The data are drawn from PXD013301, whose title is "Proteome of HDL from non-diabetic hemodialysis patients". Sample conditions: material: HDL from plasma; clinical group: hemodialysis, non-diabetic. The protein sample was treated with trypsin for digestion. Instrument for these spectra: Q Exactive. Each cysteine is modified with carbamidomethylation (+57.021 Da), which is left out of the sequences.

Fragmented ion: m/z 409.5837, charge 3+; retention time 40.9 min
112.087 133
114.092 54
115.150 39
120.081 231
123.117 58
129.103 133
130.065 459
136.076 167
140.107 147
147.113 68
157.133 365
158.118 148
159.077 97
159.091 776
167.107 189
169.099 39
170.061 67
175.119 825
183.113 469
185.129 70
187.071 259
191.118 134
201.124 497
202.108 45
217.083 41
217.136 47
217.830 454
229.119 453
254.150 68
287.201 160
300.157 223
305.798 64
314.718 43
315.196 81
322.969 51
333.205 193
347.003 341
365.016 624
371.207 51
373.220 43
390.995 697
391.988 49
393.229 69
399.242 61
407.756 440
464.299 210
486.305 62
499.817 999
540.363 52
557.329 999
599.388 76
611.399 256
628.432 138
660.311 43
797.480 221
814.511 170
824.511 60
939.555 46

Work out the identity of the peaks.
175.119  y1 +R
628.432  y5
314.718  y5^2+
814.511  y6 +W
407.756  y6^2+
464.299  y7^2+ +L
499.817  y8^2+ +A
557.329  y9^2+ +D
229.119  b2 +LD
300.157  b3 +A
540.363  y4-17
611.399  y5-17
797.480  y6-17
399.242  y6-17^2+
201.124  a2
157.133  int. AL-28
159.077  int. DA-28
185.129  int. AL
187.071  int. DA
371.207  int. ALW
112.087  R-17 immonium
159.091  W immonium

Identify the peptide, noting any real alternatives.
LDALWALLRR (confident)

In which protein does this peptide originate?
Anthrax toxin receptor 2 (ANTXR2, P58335), residues 452 to 461.

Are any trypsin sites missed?
Yes; the enzyme missed 1, after R9.

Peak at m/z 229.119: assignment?
The identity of the m/z 229.119 peak is b2: the first 2 residues (LD), charge 1+.

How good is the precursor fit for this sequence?
Calculated m/z 409.5838 implies an error of -0.2 ppm.